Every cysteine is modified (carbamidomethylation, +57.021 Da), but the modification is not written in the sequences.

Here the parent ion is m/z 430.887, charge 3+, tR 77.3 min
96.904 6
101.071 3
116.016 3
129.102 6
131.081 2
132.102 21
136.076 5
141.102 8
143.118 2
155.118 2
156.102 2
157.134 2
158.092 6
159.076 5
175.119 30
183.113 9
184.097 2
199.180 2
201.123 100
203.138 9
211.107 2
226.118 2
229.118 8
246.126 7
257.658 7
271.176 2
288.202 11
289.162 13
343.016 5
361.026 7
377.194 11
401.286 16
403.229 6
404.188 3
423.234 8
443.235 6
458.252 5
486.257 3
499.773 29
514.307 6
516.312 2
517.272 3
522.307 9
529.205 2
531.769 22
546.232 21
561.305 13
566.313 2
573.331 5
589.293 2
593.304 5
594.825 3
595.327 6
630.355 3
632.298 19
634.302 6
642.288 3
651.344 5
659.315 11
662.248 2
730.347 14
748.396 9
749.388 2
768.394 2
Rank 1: DLM(+15.99)REGGDIIR
Match probability: 99%
Modifications: oxidation on M3 | Elemental formula: C52H91N17O19S | Matched intensity: 44% | Bonds covered: 8 of 10 | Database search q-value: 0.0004 | Observed mass: 1289.639 Da | Stretches of unproven order: D1-L2, R4-E5
Matched peaks:
96.904 6 unknown
101.071 3 unknown
116.016 3 unknown
129.102 6 unknown
131.081 2 unknown
132.102 21 unknown
136.076 5 unknown
141.102 8 unknown
143.118 2 unknown
155.118 2 unknown
156.102 2 unknown
157.134 2 unknown
158.092 6 y1-NH3
159.076 5 unknown
175.119 30 y1
183.113 9 unknown
184.097 2 unknown
199.180 2 unknown
201.123 100 a2
203.138 9 unknown
211.107 2 b2-H2O
226.118 2 unknown
229.118 8 b2
246.126 7 unknown
257.658 7 unknown
271.176 2 y2-NH3
288.202 11 y2
289.162 13 unknown
343.016 5 unknown
361.026 7 unknown
377.194 11 unknown
401.286 16 y3
403.229 6 unknown
404.188 3 unknown
423.234 8 unknown
443.235 6 unknown
458.252 5 y8++
486.257 3 unknown
499.773 29 y9-CH4SO++
514.307 6 unknown
516.312 2 y4
517.272 3 unknown
522.307 9 unknown
529.205 2 unknown
531.769 22 y9++
546.232 21 unknown
561.305 13 unknown
566.313 2 unknown
573.331 5 y5
589.293 2 unknown
593.304 5 unknown
594.825 3 unknown
595.327 6 unknown
630.355 3 y6
632.298 19 unknown
634.302 6 unknown
642.288 3 unknown
651.344 5 unknown
659.315 11 unknown
662.248 2 unknown
730.347 14 unknown
748.396 9 unknown
749.388 2 unknown
768.394 2 unknown

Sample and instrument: The digesting enzyme was trypsin. Instrument used: Q Exactive. Fragmentation used: HCD.